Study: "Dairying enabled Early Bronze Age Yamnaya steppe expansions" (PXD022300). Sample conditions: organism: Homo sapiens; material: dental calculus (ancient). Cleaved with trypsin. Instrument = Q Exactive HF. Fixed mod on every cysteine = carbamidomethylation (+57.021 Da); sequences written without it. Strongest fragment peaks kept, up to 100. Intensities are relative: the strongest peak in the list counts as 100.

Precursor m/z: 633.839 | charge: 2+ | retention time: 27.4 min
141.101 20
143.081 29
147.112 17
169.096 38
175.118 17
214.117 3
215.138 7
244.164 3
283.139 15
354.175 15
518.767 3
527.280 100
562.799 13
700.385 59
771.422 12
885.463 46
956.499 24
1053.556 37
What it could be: {"AAAPANAPEDVIK": "99%"}
Modifications: none | Elemental formula: C55H91N15O19 | Theoretical neutral mass: 1265.6616 Da | Cleavages seen: 7 of 12 | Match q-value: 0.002 | Order not fixed by the main ion series: P8-I12
Fragment ions: 527.280 y10 2+ | 700.385 y6 | 885.463 y8 | 169.096 internal-AP | 1053.556 y10 | 143.081 b2 | 956.499 y9 | 141.101 internal-AP-CO | 147.112 y1 | 354.175 internal-APAN | 283.139 internal-PAN | 562.799 y11 2+ | 771.422 y7 | 518.767 y10-NH3 2+ | 214.117 b3